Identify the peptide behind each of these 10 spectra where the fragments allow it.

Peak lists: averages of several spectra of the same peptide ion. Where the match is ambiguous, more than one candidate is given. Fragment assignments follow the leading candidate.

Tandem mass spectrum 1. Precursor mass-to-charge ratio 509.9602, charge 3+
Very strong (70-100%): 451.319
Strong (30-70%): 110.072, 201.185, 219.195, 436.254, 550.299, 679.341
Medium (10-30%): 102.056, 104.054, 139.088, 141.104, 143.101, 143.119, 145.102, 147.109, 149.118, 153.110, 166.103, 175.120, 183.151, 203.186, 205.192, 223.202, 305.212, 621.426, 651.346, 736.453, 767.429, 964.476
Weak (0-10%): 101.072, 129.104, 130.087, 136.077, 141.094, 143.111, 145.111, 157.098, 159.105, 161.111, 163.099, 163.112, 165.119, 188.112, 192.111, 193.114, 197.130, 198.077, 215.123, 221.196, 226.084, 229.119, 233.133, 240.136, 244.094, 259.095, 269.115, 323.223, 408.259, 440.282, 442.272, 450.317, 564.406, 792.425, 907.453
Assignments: y1 at 451.319, y2 at 564.406, y3 at 621.426, y4 at 736.453, b1 at 436.254, b2 at 550.299, b3 at 679.341, b4 at 792.425, b5 at 907.453, b6 at 964.476, a1 at 408.259, a3 at 651.346, Imm-E at 102.056, Imm-M at 104.054, intact tag at 305.212
Likeliest peptide: [iTRAQ8plex]-MNELDGIK[iTRAQ8plex] (very strong, 99%)

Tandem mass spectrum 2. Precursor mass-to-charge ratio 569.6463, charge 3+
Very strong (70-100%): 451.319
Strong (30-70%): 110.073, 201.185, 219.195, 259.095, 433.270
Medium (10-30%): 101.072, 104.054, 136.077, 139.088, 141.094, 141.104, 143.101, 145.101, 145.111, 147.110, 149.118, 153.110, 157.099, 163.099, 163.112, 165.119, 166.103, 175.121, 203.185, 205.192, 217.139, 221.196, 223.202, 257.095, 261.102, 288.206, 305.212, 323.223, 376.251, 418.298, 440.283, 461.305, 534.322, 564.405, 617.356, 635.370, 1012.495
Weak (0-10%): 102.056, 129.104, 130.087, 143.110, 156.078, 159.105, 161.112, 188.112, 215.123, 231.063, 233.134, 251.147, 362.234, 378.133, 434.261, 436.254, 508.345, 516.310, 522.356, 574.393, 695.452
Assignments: y1 at 451.319, y2 at 564.405, y3 at 695.452, b1 at 433.270, b2 at 534.322, b3 at 635.370, b6 at 1012.495, b2-H2O at 516.310, b3-H2O at 617.356, int FN[Deamidated]D at 378.133, Imm-Q at 101.072, Imm-M at 104.054, intact tag at 305.212
Likeliest peptide: [iTRAQ8plex]-QTTFN[Deamidated]DMIK[iTRAQ8plex] (very strong, 99%)

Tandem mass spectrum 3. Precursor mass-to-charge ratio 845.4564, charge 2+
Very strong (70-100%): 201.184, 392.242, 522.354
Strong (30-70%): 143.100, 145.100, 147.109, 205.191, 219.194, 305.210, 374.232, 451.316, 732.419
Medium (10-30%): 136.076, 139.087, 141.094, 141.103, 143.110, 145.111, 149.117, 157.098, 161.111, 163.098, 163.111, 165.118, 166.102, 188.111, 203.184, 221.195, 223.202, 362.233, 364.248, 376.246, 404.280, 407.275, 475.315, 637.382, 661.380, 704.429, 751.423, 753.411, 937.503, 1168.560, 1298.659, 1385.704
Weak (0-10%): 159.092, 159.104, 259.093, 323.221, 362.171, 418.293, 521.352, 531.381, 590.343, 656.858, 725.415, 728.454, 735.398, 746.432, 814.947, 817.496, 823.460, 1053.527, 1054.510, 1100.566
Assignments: y1 at 451.316, y2 at 522.354, y3 at 637.382, y4 at 751.423, y5 at 937.503, y6 at 1100.566, y8 at 1298.659, b1 at 392.242, b3 at 590.343, b4 at 753.411, b6 at 1053.527, b7 at 1168.560, b4-H2O at 735.398, a1 at 364.248, a4 at 725.415, int PTY at 362.171, Imm-Y at 136.076, Imm-W at 159.092, intact tag at 305.210
Likeliest peptide: [iTRAQ8plex]-SPTYWNN[Deamidated]AK[iTRAQ8plex] (very strong, 98%)

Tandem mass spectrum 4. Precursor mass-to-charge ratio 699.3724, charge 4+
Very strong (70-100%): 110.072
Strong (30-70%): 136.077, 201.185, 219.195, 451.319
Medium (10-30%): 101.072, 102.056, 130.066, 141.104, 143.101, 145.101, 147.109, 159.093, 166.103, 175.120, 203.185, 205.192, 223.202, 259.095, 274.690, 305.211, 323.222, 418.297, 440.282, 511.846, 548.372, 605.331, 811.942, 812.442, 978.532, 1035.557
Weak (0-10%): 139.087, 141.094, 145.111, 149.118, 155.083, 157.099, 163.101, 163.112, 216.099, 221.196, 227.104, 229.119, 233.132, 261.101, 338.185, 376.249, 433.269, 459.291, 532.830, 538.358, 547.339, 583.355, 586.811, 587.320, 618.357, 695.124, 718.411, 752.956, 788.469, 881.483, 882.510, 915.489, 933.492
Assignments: y1 at 175.120, y5 at 605.331, y6 at 718.411, y7 at 881.483, y8 at 978.532, y9 at 1035.557, y10 2+ at 586.811, b5 2+ at 459.291, b6 2+ at 532.830, b7 2+ at 583.355, b11 2+ at 811.942, b12 3+ at 587.320, prec-NH3 4+ at 695.124, Imm-E at 102.056, Imm-H at 110.072, Imm-Y at 136.077, intact tag at 305.211, b11 2+ iso1 at 812.442
Likeliest peptide: [iTRAQ8plex]-RIETLFTNDLDHGPYISETLR (very strong, 99%)

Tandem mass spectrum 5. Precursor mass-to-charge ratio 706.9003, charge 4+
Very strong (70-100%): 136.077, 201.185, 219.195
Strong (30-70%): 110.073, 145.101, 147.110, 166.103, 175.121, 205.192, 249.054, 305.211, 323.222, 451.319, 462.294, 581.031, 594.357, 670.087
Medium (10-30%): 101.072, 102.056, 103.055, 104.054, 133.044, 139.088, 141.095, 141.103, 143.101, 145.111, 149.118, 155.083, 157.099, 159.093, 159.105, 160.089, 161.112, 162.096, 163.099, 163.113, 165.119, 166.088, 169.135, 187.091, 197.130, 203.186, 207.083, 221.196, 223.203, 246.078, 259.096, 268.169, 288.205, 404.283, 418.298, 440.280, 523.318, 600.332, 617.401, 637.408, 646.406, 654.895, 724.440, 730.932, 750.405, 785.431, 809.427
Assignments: y1 at 166.088, b3 2+ at 462.294, b7 2+ at 654.895, b8 3+ at 581.031, b10 3+ at 646.406, b11 3+ at 670.087, b12 3+ at 724.440, y10-NH3 2+ at 750.405, int PVA at 268.169, Imm-Q at 101.072, Imm-C(cam) at 133.044, Imm-Y at 136.077, intact tag at 305.211
Likeliest peptide: [iTRAQ8plex]-K[iTRAQ8plex]ADGSLQK[iTRAQ8plex]PVAYLTC[Carbamidomethyl]NF (strong, 90%)

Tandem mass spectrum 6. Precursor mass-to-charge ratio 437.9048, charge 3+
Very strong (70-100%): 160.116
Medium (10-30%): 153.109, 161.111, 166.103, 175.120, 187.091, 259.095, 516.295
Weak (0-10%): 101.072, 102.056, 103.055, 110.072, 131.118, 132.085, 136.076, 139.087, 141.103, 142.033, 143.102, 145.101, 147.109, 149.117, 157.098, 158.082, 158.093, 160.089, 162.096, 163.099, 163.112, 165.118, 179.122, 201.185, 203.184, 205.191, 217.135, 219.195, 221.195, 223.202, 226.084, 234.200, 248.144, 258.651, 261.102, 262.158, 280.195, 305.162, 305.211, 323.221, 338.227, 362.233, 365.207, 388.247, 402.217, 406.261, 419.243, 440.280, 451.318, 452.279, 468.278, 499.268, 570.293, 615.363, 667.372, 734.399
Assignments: y1 at 175.120, y3 at 419.243, y4 at 516.295, y4 2+ at 258.651, b1 at 406.261, b3 at 667.372, y1-NH3 at 158.093, y2-NH3 at 305.162, y3-NH3 at 402.217, y4-NH3 at 499.268, Imm-E at 102.056, intact tag at 305.211
Likeliest peptide: [iTRAQ8plex]-TFNEPPFR (strong, 90%)

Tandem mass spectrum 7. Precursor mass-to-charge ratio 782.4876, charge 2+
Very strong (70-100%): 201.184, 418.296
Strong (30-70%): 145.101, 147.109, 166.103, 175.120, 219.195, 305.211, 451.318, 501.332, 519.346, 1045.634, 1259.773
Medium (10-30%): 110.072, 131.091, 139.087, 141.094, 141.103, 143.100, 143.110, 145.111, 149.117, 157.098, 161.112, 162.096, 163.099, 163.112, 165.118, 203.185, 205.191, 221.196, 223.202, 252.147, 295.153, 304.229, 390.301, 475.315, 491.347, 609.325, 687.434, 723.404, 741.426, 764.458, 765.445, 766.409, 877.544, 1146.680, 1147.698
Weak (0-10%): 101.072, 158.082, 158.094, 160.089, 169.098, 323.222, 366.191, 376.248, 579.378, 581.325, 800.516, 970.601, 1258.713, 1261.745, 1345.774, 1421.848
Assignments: y1 at 451.318, y2 at 579.378, y4 at 764.458, y5 at 877.544, y7 at 1045.634, y8 at 1146.680, b1 at 418.296, b2 at 519.346, b4 at 687.434, b5 at 800.516, b2-H2O at 501.332, a1 at 390.301, a2 at 491.347, Imm-Q at 101.072, intact tag at 305.211, y8 iso1 at 1147.698
Likeliest peptide: [iTRAQ8plex]-LTPALGQQK[iTRAQ8plex] (very strong, 99%)

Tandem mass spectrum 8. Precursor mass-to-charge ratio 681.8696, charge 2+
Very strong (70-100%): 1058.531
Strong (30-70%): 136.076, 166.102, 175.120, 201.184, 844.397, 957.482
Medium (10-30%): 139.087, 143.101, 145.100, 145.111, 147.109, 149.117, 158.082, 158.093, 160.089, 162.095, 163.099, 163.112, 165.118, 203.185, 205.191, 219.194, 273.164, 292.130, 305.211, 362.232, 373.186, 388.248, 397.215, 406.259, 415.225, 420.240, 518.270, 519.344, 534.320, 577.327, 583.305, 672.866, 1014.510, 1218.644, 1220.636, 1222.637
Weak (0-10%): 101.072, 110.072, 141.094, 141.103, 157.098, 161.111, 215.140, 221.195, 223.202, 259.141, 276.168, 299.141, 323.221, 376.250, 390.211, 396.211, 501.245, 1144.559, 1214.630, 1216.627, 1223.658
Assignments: y1 at 175.120, y2 at 276.168, y3 at 390.211, y4 at 518.270, y6 at 844.397, y7 at 957.482, b1 at 406.259, b2 at 519.344, y1-NH3 at 158.093, y2-NH3 at 259.141, y3-NH3 at 373.186, y4-NH3 at 501.245, prec-H2O 2+ at 672.866, Imm-Q at 101.072, Imm-Y at 136.076, intact tag at 305.211
Likeliest peptide: [iTRAQ8plex]-TLYYQNTR (very strong, 99%)

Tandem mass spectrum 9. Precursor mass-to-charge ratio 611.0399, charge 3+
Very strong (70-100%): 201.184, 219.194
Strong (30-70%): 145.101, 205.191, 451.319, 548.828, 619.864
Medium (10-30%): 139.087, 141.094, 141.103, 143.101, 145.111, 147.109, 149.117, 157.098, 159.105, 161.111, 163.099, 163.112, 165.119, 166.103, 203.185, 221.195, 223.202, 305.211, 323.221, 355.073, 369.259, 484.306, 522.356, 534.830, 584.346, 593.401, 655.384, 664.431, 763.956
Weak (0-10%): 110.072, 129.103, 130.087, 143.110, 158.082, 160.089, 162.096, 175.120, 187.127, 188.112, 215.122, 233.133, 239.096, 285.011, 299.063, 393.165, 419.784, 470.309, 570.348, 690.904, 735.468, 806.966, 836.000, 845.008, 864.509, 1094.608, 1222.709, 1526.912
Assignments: y1 at 451.319, y2 at 522.356, y4 at 664.431, y5 at 735.468, y6 at 864.509, y8 at 1094.608, b1 2+ at 369.259, b2 2+ at 419.784, b3 2+ at 484.306, b4 2+ at 548.828, b5 2+ at 584.346, b6 2+ at 619.864, b7 2+ at 655.384, b8 2+ at 690.904, intact tag at 305.211
Likeliest peptide: [iTRAQ8plex]-K[iTRAQ8plex]TEEAAAAK[iTRAQ8plex] (very strong, 99%)

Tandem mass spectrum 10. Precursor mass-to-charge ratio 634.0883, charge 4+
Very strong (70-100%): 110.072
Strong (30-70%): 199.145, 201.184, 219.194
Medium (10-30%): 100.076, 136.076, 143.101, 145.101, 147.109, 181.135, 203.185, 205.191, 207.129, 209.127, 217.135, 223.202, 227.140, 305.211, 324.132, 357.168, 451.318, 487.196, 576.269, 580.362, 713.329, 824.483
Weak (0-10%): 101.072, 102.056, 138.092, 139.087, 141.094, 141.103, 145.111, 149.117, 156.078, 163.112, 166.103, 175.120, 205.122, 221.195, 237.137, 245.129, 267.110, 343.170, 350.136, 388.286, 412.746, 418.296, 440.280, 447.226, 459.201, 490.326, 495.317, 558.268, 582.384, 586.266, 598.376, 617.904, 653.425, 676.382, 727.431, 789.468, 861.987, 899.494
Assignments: y1 at 175.120, y3 2+ at 209.127, b1 at 418.296, b3 at 676.382, b4 at 789.468, Imm-Q at 101.072, Imm-E at 102.056, Imm-H at 110.072, intact tag at 305.211
Likeliest peptide: [iTRAQ8plex]-LEEIIQAHDGHN[Deamidated]LNVQLER (weak, 45%); else [iTRAQ8plex]-LEEIIQAHDGHNLN[Deamidated]VQLER (weak, 40%)
These differ only in where the modification sits.

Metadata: The sample under study is from Escherichia coli. Method used for fragmentation: HCD.